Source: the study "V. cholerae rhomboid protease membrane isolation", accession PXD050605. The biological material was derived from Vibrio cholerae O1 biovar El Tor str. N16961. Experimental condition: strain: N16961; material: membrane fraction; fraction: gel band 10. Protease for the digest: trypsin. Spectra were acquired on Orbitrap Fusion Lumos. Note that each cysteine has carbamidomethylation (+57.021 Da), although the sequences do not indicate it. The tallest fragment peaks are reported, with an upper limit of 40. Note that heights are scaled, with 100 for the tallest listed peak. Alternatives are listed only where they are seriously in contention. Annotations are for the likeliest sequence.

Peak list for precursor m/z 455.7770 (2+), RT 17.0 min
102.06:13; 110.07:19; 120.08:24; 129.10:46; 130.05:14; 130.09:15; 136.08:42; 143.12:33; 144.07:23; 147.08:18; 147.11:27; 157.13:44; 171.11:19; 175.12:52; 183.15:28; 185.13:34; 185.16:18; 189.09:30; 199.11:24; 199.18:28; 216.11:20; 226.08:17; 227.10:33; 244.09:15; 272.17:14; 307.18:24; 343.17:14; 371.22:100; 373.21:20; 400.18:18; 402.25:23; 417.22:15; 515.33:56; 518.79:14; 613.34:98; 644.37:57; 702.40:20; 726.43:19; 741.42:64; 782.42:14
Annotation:
a2 157.13
y1 175.12
b2 185.13
y6(2+) 307.18
y4 402.25
y6 613.34
y7 726.43
Assignment: AIIPNGGIR
Probability: 95%
Could also be: none close
Formula: C40H71N13O11
Monoisotopic mass: 909.5396 Da
Mass error: -0.2 ppm
Intensity explained: 24%
Bond coverage: 4 of 8
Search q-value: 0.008
Protein match: Formate acetyltransferase (VC_1866, Q9KQY1)
Measured neutral mass: 909.539 Da
Stretches of unproven order: A1-I2, P4-N5, G6-I8